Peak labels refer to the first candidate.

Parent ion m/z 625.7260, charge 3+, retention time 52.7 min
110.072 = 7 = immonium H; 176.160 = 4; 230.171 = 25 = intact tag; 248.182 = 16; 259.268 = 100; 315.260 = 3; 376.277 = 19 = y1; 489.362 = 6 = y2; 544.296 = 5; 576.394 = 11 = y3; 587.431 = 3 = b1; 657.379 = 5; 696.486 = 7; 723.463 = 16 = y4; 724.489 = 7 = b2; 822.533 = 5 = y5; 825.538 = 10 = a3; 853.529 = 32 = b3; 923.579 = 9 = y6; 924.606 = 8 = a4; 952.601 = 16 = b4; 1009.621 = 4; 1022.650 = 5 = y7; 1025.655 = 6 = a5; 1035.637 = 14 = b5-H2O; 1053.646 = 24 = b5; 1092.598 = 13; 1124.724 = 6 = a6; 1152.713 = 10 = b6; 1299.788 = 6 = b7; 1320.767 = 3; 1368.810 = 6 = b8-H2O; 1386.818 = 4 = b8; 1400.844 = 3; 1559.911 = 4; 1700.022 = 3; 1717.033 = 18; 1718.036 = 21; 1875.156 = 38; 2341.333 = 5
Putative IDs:
  [+229.1629]-K[+229.1629]HEVTVFSIK[+229.1629], probability 99%
Mods: a TMT 6/10/11-plex tag on the N-terminus, a TMT 6/10/11-plex tag on K1 and a TMT 6/10/11-plex tag on K10
Molecular formula: C79[13C]12H150N17[15N]3O21
Monoisotopic mass: 1874.1598 Da
Matched intensity: 50%
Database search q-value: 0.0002
Source protein: Spore coat protein SA (cotSA, P46915)
Protein's organism: Bacillus subtilis
Precursor neutral mass: 1874.156 Da

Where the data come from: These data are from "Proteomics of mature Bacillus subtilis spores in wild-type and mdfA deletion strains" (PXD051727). Sample species: Bacillus subtilis PY79. Conditions of this sample: strain: PY79; material: mature spores; extract: high pH reversed-phase peptide fraction; fraction: 7. Proteolytic enzyme: trypsin. MS/MS acquired on Orbitrap Fusion.